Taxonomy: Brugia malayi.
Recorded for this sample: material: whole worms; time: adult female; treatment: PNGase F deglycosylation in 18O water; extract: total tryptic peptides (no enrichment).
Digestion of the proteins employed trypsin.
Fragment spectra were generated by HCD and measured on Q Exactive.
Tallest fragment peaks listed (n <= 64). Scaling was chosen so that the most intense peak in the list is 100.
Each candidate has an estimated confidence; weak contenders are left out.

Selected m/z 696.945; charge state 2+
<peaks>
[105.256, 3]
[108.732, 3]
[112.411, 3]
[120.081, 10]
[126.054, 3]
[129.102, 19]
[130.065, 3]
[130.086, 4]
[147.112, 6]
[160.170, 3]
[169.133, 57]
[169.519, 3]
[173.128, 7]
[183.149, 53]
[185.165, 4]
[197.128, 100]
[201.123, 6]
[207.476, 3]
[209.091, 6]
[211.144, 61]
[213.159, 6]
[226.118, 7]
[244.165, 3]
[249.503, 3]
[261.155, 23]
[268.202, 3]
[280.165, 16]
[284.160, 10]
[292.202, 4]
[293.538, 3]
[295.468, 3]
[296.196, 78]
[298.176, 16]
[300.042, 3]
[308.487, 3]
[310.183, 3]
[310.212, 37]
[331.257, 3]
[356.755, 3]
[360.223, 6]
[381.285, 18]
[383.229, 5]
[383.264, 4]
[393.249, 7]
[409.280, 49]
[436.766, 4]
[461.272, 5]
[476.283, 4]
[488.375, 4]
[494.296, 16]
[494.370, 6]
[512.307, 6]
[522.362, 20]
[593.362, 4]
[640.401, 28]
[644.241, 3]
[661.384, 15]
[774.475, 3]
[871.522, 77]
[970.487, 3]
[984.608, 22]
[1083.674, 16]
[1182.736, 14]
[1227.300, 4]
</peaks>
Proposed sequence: IPVVLPISLTVNK (confidence 0.99)
Modified residues: none
Intensity explained: 84%
Cleavages seen: 11 of 12
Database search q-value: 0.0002
Source protein: UNC-52/Perlecan, putative (Bm8494, A0A4E9FES7)
Observed mass: 1391.875 Da
Peak assignments:
m/z 129.102: y1-H2O
m/z 130.086: y1-NH3
m/z 147.112: y1
m/z 169.133: internal PV-CO
m/z 173.128: internal IS-CO
m/z 183.149: a2
m/z 185.165: internal VL-CO
m/z 197.128: internal PV
m/z 201.123: internal IS
m/z 211.144: b2
m/z 213.159: internal VL
m/z 261.155: y2
m/z 280.165: internal PIS-H2O
m/z 292.202: b3-H2O
m/z 296.196: internal PVV
m/z 298.176: internal PIS
m/z 310.212: b3
m/z 360.223: y3
m/z 381.285: a4
m/z 409.280: b4
m/z 461.272: y4
m/z 494.370: a5
m/z 512.307: internal PISLT
m/z 522.362: b5
m/z 640.401: y12++
m/z 661.384: y6
m/z 774.475: y7
m/z 871.522: y8
m/z 984.608: y9
m/z 1083.674: y10
m/z 1182.736: y11